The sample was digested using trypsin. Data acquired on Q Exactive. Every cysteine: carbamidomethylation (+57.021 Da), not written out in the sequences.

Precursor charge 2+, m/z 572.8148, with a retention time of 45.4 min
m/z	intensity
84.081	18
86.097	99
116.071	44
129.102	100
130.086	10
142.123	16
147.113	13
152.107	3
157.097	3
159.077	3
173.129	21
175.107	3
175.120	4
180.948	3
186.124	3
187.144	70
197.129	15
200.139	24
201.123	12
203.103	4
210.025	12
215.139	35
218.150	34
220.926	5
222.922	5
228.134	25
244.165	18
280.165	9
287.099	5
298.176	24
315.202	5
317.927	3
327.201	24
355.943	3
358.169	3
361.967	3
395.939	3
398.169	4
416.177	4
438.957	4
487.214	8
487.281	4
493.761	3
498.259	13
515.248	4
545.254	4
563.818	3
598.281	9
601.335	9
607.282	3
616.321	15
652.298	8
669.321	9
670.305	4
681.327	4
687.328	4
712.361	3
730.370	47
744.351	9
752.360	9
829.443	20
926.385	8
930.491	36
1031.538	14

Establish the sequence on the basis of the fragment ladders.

Precursor (2+) at m/z 572.8148: neutral mass 1143.615 Da.

y ladder, starting at 19.018 for water plus a proton, read from the C-terminus:
y1 116.071: +97.053 = P
y2 244.165: +128.094 = K
y3 315.202: +71.037 = A
y? 601.335: +286.133 = a gap of unknown composition
y? 730.370: +129.035 = E
y? 829.443: +99.073 = V
y? 930.491: +101.048 = T
y? 1031.538: +101.047 = T
Step from the last y ion to MH+: 113.08 = L/I

What the steps support is LTTVE[gap 286.133]AKP; they leave the rest open. Read L as L or I.

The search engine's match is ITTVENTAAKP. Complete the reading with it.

The gap of 286.133 is NTA, calculated 286.128.
The whole peptide comes to 1143.614 Da, against 1143.615 measured.

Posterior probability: 99%
Annotated peaks: 84.081 is K-NH3 immonium, 86.097 is L/I immonium, 116.071 is y1, 173.129 is int(TV-CO), 175.107 is int(TT-CO), 187.144 is a2, 197.129 is b2-H2O, 200.139 is int(AK), 201.123 is int(TV), 203.103 is int(TT), 215.139 is b2, 244.165 is y2, 298.176 is b3-H2O, 315.202 is y3, 416.177 is int(ENTA), 601.335 is y6, 712.361 is y7-H2O, 730.370 is y7, 829.443 is y8, 930.491 is y9, 1031.538 is y10